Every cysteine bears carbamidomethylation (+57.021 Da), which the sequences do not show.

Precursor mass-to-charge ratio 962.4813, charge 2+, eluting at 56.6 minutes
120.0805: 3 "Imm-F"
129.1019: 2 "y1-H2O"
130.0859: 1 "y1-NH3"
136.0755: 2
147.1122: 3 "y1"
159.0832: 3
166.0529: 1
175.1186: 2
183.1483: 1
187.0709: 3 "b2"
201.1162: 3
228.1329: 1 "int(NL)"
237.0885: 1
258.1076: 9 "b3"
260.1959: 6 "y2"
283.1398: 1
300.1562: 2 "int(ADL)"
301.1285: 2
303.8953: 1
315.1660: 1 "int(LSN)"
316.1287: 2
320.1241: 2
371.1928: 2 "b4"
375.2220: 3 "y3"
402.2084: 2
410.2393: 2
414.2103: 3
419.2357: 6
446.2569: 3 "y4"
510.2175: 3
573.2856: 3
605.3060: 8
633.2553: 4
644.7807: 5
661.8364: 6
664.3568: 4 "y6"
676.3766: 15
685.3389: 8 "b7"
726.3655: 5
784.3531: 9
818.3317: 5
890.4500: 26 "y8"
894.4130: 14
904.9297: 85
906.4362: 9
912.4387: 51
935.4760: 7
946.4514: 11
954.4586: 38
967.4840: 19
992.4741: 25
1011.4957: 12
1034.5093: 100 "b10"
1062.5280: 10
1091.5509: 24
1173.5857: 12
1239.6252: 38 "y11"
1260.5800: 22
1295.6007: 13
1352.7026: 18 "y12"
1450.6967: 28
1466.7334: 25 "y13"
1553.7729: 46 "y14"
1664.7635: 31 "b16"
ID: DAALSNLLVDPEFAADLK with a sodium ion in place of a proton (+21.982 Da) (unlocalised)
Confidence in the match: strong, 90%

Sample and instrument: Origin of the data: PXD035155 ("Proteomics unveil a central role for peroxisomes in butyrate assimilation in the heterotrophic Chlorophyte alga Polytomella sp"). Species: Polytomella sp. SAG 198.80. Experimental condition: strain: SAG 198.80; material: cells; medium: HAP medium with acetate (1 gC/L); time: exponential growth phase. The digesting enzyme was trypsin. The data come from Q Exactive HF.